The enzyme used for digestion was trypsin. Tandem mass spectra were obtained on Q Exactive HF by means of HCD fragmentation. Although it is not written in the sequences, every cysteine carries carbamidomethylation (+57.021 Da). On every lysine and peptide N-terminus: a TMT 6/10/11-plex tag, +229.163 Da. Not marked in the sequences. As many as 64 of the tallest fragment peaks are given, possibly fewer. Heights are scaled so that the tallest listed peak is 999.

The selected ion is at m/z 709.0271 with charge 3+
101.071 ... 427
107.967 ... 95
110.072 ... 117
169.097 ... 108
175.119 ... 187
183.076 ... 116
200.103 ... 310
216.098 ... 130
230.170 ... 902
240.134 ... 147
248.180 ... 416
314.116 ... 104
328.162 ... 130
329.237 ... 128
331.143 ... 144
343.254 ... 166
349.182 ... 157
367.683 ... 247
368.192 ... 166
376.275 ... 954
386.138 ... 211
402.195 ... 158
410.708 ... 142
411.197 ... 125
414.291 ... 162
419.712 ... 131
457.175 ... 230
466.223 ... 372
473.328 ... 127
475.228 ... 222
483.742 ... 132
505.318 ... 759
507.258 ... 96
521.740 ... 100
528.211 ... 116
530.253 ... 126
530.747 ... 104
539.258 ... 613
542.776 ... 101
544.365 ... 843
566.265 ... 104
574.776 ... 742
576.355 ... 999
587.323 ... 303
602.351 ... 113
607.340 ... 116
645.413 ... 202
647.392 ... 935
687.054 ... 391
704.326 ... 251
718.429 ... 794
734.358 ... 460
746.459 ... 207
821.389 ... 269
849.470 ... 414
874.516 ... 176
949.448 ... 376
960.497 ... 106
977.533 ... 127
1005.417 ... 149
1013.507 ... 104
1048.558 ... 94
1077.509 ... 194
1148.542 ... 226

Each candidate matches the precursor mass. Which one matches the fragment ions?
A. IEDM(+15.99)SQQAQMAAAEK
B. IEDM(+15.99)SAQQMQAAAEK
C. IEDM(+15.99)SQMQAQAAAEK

(A)
b and y ions matched to peaks: 15 for A, 11 for B and 10 for C.

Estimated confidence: almost certain
Fragment annotation: 101.071 (imm(Q)); 200.103 (int(QA)); 216.098 (int(SQ)); 230.170 (whole tag); 328.162 (int(QQA)); 331.143 (int(AQM)); 343.254 (b1); 376.275 (y1); 505.318 (y2); 576.355 (y3); 587.323 (b3); 647.392 (y4); 718.429 (y5); 734.358 (b4); 821.389 (b5); 849.470 (y6); 949.448 (b6); 960.497 (y7-NH3); 977.533 (y7); 1013.507 (b7-CH4SO); 1048.558 (y8); 1077.509 (b7); 1148.542 (b8)